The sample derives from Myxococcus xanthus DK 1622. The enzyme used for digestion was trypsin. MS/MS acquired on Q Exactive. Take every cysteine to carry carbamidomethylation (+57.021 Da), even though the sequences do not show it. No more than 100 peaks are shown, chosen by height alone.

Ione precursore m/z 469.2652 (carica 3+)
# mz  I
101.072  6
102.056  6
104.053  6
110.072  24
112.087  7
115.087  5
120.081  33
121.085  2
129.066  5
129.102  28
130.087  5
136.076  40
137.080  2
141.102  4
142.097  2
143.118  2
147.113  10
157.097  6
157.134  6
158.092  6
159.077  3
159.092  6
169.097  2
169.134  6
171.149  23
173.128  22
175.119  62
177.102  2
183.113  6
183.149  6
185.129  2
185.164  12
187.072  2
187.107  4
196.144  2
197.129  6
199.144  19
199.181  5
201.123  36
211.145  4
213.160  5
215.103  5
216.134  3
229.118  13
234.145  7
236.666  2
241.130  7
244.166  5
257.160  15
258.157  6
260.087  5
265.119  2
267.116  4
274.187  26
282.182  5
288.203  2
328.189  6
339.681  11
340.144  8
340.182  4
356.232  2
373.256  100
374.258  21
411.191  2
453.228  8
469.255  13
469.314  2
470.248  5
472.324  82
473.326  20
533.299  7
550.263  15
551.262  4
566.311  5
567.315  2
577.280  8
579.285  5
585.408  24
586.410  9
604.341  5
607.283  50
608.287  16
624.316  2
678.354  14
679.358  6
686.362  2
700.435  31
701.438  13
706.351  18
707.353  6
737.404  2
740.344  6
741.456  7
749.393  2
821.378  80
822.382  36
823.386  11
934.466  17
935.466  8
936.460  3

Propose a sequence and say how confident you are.
  TRYEGVDLVVVR, 99%

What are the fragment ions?
102.056 -> immonium E; 112.087 -> immonium R-NH3; 129.102 -> int(GV-CO); 136.076 -> immonium Y; 137.080 -> immonium Y isotope; 157.097 -> int(GV); 158.092 -> y1-NH3; 159.077 -> int(EG-CO); 171.149 -> int(VV-CO); 175.119 -> y1; 185.164 -> int(LV-CO); 187.072 -> int(EG); 187.107 -> int(VD-CO); 199.144 -> int(VV); 201.123 -> int(DL-CO); 213.160 -> int(LV); 215.103 -> int(VD); 229.118 -> int(DL); 236.666 -> y4++; 241.130 -> b2-NH3; 257.160 -> y2-NH3; 258.157 -> b2; 274.187 -> y2; 328.189 -> int(VDL); 356.232 -> y3-NH3; 373.256 -> y3; 374.258 -> y3 isotope; 411.191 -> b7++; 472.324 -> y4; 473.326 -> y4 isotope; 550.263 -> b4; 551.262 -> b4 isotope; 566.311 -> y10-NH3++; 579.285 -> a5; 585.408 -> y5; 586.410 -> y5 isotope; 607.283 -> b5; 608.287 -> b5 isotope; 678.354 -> a6; 679.358 -> a6 isotope; 700.435 -> y6; 701.438 -> y6 isotope; 706.351 -> b6; 707.353 -> b6 isotope; 821.378 -> b7; 822.382 -> b7 isotope; 823.386 -> b7 2nd isotope; 934.466 -> b8; 935.466 -> b8 isotope
Probably mixed in: MHALIVYDDLSK/3 at m/z 468.91, with 147.113 -> y1; 234.145 -> y2; 340.144 -> b3; 453.228 -> b4; 577.280 -> y5; 740.344 -> y6